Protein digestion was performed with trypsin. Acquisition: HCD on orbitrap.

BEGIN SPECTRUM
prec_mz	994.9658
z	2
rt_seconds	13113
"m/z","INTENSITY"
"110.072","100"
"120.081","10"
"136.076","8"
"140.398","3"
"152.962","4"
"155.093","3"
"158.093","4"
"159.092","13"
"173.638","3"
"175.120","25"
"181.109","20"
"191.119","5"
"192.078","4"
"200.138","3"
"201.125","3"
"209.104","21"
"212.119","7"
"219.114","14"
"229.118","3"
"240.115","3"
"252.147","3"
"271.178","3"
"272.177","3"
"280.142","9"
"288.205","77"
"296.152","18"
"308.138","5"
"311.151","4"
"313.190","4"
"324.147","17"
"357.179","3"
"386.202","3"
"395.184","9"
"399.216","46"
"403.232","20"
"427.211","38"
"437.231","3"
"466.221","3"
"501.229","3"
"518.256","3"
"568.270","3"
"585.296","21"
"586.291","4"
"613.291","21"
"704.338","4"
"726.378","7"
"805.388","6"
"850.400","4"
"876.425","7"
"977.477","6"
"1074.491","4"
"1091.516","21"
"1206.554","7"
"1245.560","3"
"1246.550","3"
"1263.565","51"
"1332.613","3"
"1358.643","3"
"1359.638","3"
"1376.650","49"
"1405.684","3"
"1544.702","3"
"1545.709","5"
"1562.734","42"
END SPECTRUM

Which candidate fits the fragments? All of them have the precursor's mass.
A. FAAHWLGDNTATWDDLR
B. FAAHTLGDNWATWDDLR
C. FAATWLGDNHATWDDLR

Chosen: A (FAAHWLGDNTATWDDLR). Match counts for b and y ions: 18 for A, 11 for B and 9 for C.

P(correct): 99%
Labelled peaks: 110.072 (H immonium), 120.081 (F immonium), 158.093 (y1-NH3+), 159.092 (W immonium), 175.120 (y1+), 181.109 (int(AH-CO)), 191.119 (a2+), 201.125 (int(DL-CO)), 209.104 (int(AH)), 219.114 (b2+), 229.118 (int(DL)), 271.178 (y2-NH3+), 280.142 (int(AAH)), 288.205 (y2+), 296.152 (int(HW-CO)), 324.147 (int(HW)), 386.202 (y3-NH3+), 395.184 (int(AHW)), 399.216 (a4+), 403.232 (y3+), 427.211 (b4+), 437.231 (int(HWL)), 466.221 (int(AAHW)), 501.229 (y4-NH3+), 518.256 (y4+), 585.296 (a5+), 613.291 (b5+), 704.338 (y5+), 726.378 (b6+), 805.388 (y6+), 850.400 (y14++), 876.425 (y7+), 977.477 (y8+), 1074.491 (y9-NH3+), 1091.516 (y9+), 1206.554 (y10+), 1245.560 (y11-H2O+), 1246.550 (y11-NH3+), 1263.565 (y11+), 1358.643 (y12-H2O+), 1359.638 (y12-H2O+ 13C), 1376.650 (y12+), 1545.709 (y13-NH3+), 1562.734 (y13+)